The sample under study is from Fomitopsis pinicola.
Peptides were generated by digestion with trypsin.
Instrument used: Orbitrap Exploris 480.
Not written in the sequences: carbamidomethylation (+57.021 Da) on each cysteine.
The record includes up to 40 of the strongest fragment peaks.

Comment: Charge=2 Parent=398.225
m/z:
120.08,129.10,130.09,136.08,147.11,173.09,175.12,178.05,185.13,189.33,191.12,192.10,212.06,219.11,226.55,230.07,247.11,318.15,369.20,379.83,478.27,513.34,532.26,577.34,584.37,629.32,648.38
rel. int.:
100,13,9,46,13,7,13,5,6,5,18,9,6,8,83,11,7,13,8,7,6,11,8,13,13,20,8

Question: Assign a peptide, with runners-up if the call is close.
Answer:
1. FAVM(+15.99)LAK	confident

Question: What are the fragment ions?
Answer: imm F (120.08) | y1-18 (129.10) | y1-17 (130.09) | y1 (147.11) | a2 (191.12) | b2 (219.11) | int(AVM(+15.99)) (318.15) | y4 (478.27) | y5 (577.34) | y6 (648.38)